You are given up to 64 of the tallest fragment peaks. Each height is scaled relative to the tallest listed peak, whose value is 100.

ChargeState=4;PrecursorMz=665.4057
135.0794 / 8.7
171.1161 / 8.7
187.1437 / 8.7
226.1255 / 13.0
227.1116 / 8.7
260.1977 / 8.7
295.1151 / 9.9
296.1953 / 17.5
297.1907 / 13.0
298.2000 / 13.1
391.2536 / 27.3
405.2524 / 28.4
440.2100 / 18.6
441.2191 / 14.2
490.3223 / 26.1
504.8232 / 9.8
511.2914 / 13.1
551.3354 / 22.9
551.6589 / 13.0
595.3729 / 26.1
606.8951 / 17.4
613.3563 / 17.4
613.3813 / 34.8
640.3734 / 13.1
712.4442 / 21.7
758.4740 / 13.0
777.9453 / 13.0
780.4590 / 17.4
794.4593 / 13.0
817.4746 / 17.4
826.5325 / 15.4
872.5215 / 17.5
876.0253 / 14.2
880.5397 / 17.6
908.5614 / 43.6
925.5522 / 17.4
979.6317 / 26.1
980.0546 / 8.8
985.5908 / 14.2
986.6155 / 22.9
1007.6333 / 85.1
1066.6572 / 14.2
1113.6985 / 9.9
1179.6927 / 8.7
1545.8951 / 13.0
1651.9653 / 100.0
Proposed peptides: {"SRVAKAPVVVPAGVDVKINGQVITIK": "90%"}
PTMs: none | Molecular formula: C120H212N34O33 | Calculated monoisotopic mass: 2657.5956 Da | Precursor error: -0.7 ppm | Cleavages seen: 10 of 25 | Protein match: Large ribosomal subunit protein uL6 (rplF, P0AG57) | Stretches of unproven order: S1-A6, P7-V8, P11-D15, G20-T24, I25-K26
Identified fragments: 226.1255 is b2-H2O, 227.1116 is b2-NH3, 260.1977 is y2, 296.1953 is PVV internal, 297.1907 is KAP internal, 405.2524 is b8 2+, 440.2100 is PAGVD internal, 551.3354 is y16 3+, 595.3729 is b6-H2O, 606.8951 is y11 2+, 613.3813 is b6, 758.4740 is y7, 817.4746 is y16-H2O 2+, 872.5215 is y8, 876.0253 is y17 2+, 908.5614 is b9, 925.5522 is y18 2+, 985.5908 is y9, 1007.6333 is b10, 1113.6985 is y10, 1545.8951 is b16, 1651.9653 is y16

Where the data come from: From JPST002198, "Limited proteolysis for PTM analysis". Peptides were generated by digestion with trypsin. The instrument in this experiment was TripleTOF 5600.